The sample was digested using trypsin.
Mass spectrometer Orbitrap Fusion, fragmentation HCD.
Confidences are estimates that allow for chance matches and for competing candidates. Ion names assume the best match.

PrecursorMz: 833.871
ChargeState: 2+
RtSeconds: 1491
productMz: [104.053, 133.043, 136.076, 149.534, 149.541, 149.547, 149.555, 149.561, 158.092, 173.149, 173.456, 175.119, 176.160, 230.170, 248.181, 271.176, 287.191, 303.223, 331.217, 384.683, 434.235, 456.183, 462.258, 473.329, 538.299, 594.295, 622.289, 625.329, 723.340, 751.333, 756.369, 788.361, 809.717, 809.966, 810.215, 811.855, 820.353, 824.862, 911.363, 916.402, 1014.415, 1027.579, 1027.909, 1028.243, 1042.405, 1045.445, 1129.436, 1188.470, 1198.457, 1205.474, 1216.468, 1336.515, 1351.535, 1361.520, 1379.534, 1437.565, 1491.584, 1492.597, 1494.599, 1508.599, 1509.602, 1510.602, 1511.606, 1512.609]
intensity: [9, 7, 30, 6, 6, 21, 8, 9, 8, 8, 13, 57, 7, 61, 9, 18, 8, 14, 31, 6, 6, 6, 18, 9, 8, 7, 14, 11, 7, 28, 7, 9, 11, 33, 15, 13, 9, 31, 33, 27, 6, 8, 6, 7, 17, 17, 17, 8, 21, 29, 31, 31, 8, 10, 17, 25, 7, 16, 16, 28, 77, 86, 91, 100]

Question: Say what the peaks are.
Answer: y1+ +R 175.119; y4+ +SYL 538.299; y5+ +S 625.329; y6+ +M 756.369; y7+ +C[Carbamidomethyl] 916.402; y8+ +E 1045.445; y9+ +C[Carbamidomethyl] 1205.474; y10+ +M 1336.515; b1+ +[TMT6plex]-T 331.217; b2+ +M 462.258; b3+ +C[Carbamidomethyl] 622.289; b4+ +E 751.333; b5+ +C[Carbamidomethyl] 911.363; b6+ +M 1042.405; b7+ +S 1129.436; b8+ +S 1216.468; b9+ +Y 1379.534; y1-NH3+ 158.092; y2-NH3+ 271.176; b8-H2O+ 1198.457; b9-H2O+ 1361.520; a1+ 303.223; a3+ 594.295; a4+ 723.340; a6+ 1014.415; a8+ 1188.470; a9+ 1351.535; precursor-H2O++ 824.862; immonium M 104.053; immonium C(cam) 133.043; immonium Y 136.076; whole tag 230.170

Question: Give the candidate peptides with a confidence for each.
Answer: {"[TMT6plex]-TMC[Carbamidomethyl]EC[Carbamidomethyl]MSSYLR": "secure, 99%"}

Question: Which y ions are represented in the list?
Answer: y1, y4, y5, y6, y7, y8, y9 and y10.

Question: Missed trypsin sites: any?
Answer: Missed cleavages: none.

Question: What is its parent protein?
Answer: Cullin-3 (CUL3, Q13618), residues 312 to 322.